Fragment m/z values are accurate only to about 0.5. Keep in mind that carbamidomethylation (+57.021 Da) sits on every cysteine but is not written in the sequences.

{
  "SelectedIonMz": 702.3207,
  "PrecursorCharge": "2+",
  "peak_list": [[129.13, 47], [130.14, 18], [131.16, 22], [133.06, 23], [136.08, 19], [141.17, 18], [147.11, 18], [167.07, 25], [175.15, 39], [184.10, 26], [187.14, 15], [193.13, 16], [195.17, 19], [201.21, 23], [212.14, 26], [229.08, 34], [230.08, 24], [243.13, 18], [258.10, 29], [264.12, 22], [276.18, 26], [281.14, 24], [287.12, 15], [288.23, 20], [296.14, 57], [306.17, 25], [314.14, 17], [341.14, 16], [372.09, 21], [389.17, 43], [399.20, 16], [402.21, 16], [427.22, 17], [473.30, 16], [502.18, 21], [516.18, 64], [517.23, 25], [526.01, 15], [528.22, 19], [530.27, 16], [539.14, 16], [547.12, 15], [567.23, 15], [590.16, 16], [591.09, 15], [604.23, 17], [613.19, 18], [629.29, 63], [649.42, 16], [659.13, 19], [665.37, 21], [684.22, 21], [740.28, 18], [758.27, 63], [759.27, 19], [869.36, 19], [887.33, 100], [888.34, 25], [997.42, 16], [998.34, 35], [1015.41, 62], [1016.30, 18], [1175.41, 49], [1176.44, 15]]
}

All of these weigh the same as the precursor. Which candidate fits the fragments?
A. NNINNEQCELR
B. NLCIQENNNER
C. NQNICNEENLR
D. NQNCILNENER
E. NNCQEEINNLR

E
How many b and y ions does each candidate match? 4 for A, 5 for B, 4 for C, 5 for D and 11 for E.

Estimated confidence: almost certain
Peak labels:
y7	887.33
y4	516.18
y6	758.27
y5	629.29
y8	1015.41
y9	1175.41
b3	389.17
y1	175.15
b2	229.08
b2-17	212.14
a2	201.21
b3-17	372.09
y2	288.23
y6 isotope	759.27
y7-18	869.36
y6-18	740.28
y8 isotope	1016.30
y8-18	997.42
y3	402.21
y9 isotope	1176.44